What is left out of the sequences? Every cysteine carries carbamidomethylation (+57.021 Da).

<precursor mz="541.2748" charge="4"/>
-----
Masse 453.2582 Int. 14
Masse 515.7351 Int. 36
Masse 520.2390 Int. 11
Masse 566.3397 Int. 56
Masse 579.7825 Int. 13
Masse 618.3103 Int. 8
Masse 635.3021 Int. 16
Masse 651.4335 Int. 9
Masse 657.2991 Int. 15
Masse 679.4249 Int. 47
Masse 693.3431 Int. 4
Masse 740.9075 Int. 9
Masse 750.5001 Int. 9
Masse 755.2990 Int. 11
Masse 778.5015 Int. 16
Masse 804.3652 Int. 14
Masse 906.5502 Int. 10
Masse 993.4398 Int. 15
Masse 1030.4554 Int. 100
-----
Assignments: [(520.24, "y4"), (657.30, "y5"), (804.37, "y6"), (1030.46, "y8"), (515.74, "y8^2"), (579.78, "y9^2"), (693.34, "y11^2"), (635.30, "y10-NH3^2"), (453.26, "b4-H3PO4"), (566.34, "b5-H3PO4"), (679.42, "b6-H3PO4"), (778.50, "b7-H3PO4"), (906.55, "b8-H3PO4"), (755.30, "internal PEFHED")]
Leading candidate: NRLS[+79.9663]LLVQKPEFHEDTR
Confidence: 99%
Modifications: phosphorylation on S4 | Formula: C91H149N28O31P | Calculated mass: 2161.0681 Da | Error: +0.9 ppm | Share of listed intensity explained: 88% | Cleavages seen: 6 of 16 | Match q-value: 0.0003 | From protein: Regulator of G-protein signaling 18 (RGS18, Q9NS28) | Organism: Homo sapiens | Measured neutral mass: 2161.070 Da

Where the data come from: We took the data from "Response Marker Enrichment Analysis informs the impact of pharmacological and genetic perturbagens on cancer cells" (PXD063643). Sampled organism(s): Homo sapiens. This study builds and validates an enrichment method, Response Marker Enrichment Analysis, for inferring the effects of drugs on cancer cells from proteomics data. In this phosphoproteomics set, three acute myeloid leukaemia cell lines (P31/FUJ, MV4-11, HL-60) were treated with cytarabine for 2, 6 or 24 hours or left as controls, in triplicate, to build compound activity marker signatures. Experimental condition: strain: P31/FUJ; material: acute myeloid leukaemia cell line cells; health: acute myeloid leukaemia; treatment: cytarabine; dose: 2 µM; time: 6 h; extract: phosphopeptide enrichment (TiO2). The protease here was trypsin. Measured on Q Exactive.